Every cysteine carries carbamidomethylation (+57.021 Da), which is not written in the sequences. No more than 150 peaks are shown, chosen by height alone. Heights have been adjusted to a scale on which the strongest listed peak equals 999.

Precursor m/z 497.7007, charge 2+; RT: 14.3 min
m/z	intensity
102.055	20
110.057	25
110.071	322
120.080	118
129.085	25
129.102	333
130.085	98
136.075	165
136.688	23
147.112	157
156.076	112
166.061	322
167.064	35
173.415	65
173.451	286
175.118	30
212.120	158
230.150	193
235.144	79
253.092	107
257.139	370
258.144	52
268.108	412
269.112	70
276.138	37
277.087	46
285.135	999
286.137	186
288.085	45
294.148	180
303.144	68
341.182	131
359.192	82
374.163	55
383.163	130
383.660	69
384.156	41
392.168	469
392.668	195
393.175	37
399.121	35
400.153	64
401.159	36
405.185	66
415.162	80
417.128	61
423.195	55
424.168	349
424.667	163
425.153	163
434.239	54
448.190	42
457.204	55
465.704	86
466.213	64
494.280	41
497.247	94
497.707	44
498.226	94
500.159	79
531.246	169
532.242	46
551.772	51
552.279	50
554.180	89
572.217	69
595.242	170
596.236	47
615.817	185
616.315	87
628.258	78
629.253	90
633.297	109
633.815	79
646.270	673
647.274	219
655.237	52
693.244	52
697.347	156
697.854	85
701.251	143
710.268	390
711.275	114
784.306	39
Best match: FHN(deam)GDEM(ox)K
ID confidence: 0.99
Modifications: deamidation on N3 and oxidation on M7
Chemical formula: C41H59N11O16S
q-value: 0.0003
Stretches of unproven order: G4-D5
Assignments: immonium E 102.055, immonium H 110.071, immonium F 120.080, y1-H2O 129.102, y1-NH3 130.085, y1 147.112, y2-CH4SO 230.150, a2 257.139, a2 iso1 258.144, y2-H2O 276.138, b2 285.135, b2 iso1 286.137, internal N(deam)GD 288.085, y2 294.148, y3-CH4SO 359.192, y7-CH4SO(2+) 392.168, y7-CH4SO(2+) iso1 392.668, y3-H2O 405.185, y7-H2O(2+) 415.162, internal N(deam)GDE 417.128, y3 423.195, y7(2+) 424.168, y7(2+) iso1 424.667, p-CH4SO(2+) 465.704, y5-CH4SO 531.246, b5 572.217, y5 595.242, y6-CH4SO 646.270, y6-CH4SO iso1 647.274, y6-NH3 693.244, b6 701.251, y6 710.268, y6 iso1 711.275

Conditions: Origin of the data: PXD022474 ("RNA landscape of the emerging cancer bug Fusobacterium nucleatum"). Sample: Fusobacterium nucleatum subsp. nucleatum ATCC 23726. Experimental condition: strain: ATCC 23726. For digestion, trypsin was used. The instrument in this experiment was Orbitrap Fusion; ions were fragmented by HCD.